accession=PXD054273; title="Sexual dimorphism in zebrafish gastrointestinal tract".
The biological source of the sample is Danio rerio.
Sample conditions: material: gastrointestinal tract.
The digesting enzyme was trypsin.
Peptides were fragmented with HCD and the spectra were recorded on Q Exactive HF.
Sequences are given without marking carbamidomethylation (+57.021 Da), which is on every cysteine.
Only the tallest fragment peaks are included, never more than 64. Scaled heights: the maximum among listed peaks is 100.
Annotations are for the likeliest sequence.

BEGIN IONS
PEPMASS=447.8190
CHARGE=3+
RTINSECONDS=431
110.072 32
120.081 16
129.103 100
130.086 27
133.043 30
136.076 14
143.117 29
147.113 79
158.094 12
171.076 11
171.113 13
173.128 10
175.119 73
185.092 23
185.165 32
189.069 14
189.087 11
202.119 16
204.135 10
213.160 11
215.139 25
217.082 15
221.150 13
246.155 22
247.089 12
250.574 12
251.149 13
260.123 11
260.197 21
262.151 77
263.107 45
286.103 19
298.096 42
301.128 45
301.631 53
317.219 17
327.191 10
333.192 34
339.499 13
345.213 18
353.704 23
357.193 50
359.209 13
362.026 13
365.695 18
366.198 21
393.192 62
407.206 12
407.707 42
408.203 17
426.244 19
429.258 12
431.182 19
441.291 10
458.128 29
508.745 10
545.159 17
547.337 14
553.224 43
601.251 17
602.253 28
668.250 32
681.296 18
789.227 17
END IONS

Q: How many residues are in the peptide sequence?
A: Number of residues: 10.

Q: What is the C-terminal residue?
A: That is arginine (R).

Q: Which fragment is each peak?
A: {"175.119": "y1 +R", "262.151": "y2 +S", "393.192": "y3 +M", "553.224": "y4 +C", "668.250": "y5 +D", "298.096": "b2 +CH", "458.128": "b3 +C", "545.159": "b4 +S", "789.227": "b6 +ED", "158.094": "y1-NH3", "133.043": "a1", "110.072": "immonium H"}

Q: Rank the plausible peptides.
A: CHCSEDCMSR
Reliability: high, 99%
Other candidates: n/a

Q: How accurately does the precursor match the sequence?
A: By calculation the m/z is 447.8195, which means an error of -1.1 ppm.

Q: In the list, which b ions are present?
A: b2, b3, b4 and b6.

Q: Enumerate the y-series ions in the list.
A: y1, y2, y3, y4 and y5.

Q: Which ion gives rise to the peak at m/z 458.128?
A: m/z 458.128 = b3; the first 3 residues (CHC), charge 1+.